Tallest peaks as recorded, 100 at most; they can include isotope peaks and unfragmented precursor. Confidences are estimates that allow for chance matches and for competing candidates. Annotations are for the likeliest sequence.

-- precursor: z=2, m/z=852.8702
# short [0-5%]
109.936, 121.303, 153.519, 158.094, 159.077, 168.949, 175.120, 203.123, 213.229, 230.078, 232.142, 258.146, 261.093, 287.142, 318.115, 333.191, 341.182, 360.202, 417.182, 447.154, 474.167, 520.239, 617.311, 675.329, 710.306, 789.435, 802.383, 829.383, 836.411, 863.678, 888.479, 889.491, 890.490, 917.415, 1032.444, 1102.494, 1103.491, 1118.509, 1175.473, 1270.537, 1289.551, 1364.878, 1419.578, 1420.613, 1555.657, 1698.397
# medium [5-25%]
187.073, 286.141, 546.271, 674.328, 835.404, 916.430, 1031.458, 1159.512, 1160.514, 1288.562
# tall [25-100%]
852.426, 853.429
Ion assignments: y1-NH3 = 158.094 | a2 = 159.077 | y1 = 175.120 | b2 = 187.073 | int. DN = 230.078 | y2 = 232.142 | a3 = 258.146 | int. ME = 261.093 | b3 = 286.141 | b3 13C = 287.142 | int. MEG = 318.115 | y3 = 360.202 | b4 = 417.182 | y5 = 546.271 | y6 = 617.311 | y7 = 674.328 | y7 13C = 675.329 | y14 2+ = 710.306 | y8 = 802.383 | y9 = 916.430 | y10 = 1031.458 | y11 = 1102.494 | y11 13C = 1103.491 | y12 = 1159.512 | y12 13C = 1160.514 | y13-H2O = 1270.537 | y13 = 1288.562
Top hit: GEVMEGADNQGAGEQGR
How sure: 99%
Runners-up: none close
PTMs: none
Molecular formula: C65H105N23O29S
Calculated mass: 1703.7169 Da
Matched intensity: 36%
Bonds covered: 14 of 16

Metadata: Species of origin: Homo sapiens. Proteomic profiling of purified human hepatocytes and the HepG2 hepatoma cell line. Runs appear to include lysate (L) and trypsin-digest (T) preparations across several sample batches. Conditions of this sample: method: Q Exactive, LC-MS/MS. The data were collected using HCD fragmentation.